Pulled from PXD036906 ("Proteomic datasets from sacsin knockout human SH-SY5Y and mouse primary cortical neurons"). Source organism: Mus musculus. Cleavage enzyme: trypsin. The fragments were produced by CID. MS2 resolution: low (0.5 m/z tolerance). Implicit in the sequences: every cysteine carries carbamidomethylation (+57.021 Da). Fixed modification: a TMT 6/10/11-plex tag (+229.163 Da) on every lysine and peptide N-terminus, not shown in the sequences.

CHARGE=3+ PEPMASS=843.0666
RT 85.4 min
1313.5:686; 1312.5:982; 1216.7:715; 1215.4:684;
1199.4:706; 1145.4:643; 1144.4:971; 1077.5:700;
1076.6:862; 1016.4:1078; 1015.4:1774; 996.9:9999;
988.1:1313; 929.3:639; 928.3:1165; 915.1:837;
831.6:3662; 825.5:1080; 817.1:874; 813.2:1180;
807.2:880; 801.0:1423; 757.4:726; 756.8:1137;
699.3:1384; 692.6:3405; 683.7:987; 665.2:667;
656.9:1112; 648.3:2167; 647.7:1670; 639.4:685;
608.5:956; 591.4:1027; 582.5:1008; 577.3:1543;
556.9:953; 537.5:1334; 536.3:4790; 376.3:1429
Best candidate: SFISSCNSSLAESDNYCK (very strong)
Modified residues: only the fixed ones
Elemental formula: C100[13C]8H169N25[15N]2O38S2
Intensity explained: 71%
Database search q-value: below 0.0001
Neutral mass: 2526.178 Da
Order not shown by the fragments: S1-I3, S4-S8
Assignments:
1313.5:686 "b10 isotope"; 1312.5:982 "b10"; 1216.7:715 "?"; 1215.4:684 "y8";
1199.4:706 "b9"; 1145.4:643 "y7 isotope"; 1144.4:971 "y7"; 1077.5:700 "?";
1076.6:862 "b17 2+"; 1016.4:1078 "y6 isotope"; 1015.4:1774 "y6"; 996.9:9999 "b16 2+";
988.1:1313 "?"; 929.3:639 "y5 isotope"; 928.3:1165 "y5"; 915.1:837 "b15 2+";
831.6:3662 "?"; 825.5:1080 "?"; 817.1:874 "?"; 813.2:1180 "y4";
807.2:880 "?"; 801.0:1423 "?"; 757.4:726 "?"; 756.8:1137 "b12 2+";
699.3:1384 "y3"; 692.6:3405 "b11 2+"; 683.7:987 "?"; 665.2:667 "y9 2+";
656.9:1112 "b10 2+"; 648.3:2167 "?"; 647.7:1670 "b10-H2O 2+"; 639.4:685 "?";
608.5:956 "?"; 591.4:1027 "b9-H2O 2+"; 582.5:1008 "?"; 577.3:1543 "b3";
556.9:953 "b8 2+"; 537.5:1334 "y2 isotope"; 536.3:4790 "y2"; 376.3:1429 "y1"